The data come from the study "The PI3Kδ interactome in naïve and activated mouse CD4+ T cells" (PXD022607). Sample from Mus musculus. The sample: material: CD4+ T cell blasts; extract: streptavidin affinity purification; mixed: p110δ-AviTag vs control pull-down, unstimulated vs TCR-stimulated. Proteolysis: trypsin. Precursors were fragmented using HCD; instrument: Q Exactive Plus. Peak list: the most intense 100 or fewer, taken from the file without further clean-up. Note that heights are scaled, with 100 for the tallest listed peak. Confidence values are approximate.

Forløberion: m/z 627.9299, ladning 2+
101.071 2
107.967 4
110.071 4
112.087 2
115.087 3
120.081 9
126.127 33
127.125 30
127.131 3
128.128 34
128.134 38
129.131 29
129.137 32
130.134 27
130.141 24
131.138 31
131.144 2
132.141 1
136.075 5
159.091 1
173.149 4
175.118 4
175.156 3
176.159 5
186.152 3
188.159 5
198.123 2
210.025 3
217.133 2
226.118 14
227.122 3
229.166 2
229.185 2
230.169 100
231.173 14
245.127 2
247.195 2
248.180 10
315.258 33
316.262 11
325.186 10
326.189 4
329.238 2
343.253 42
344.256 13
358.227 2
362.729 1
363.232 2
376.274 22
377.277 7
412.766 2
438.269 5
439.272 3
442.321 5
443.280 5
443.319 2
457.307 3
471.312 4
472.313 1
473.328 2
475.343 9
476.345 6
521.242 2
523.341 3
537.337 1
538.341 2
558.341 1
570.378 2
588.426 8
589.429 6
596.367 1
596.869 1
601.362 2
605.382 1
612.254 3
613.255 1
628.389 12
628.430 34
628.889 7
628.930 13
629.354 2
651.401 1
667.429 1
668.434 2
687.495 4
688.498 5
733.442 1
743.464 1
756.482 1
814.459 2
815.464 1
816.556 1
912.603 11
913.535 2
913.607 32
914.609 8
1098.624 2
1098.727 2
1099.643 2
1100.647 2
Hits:
  (tmt)-IPQVLVK(tmt) - high, 95%
  (tmt)-LPQVIVK(tmt) - very low, 5%
The sequence fits with Ile and with Leu.
PTMs: a TMT 6/10/11-plex tag on the N-terminus and a TMT 6/10/11-plex tag on K7; Theoretical neutral mass: 1253.8477 Da; Mass error: -1.9 ppm; Bonds covered: 5 of 6; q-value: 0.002; Measured neutral mass: 1253.845 Da
Peaks accounted for, taking the likeliest candidate: 101.071 [immonium Q], 126.127 [reporter], 127.125 [reporter], 127.131 [reporter], 128.128 [reporter], 128.134 [reporter], 129.131 [reporter], 129.137 [reporter], 130.134 [reporter], 130.141 [reporter], 131.138 [reporter], 131.144 [reporter], 132.141 [reporter isotope], 230.169 [cleaved tag], 231.173 [cleaved tag isotope], 315.258 [a1], 316.262 [a1 isotope], 325.186 [int(PQV)], 326.189 [int(PQV) isotope], 343.253 [b1], 344.256 [b1 isotope], 376.274 [y1], 377.277 [y1 isotope], 438.269 [int(PQVL)], 439.272 [int(PQVL) isotope], 475.343 [y2], 476.345 [y2 isotope], 537.337 [int(PQVLV)], 588.426 [y3], 589.429 [y3 isotope], 667.429 [b4], 687.495 [y4], 912.603 [y6]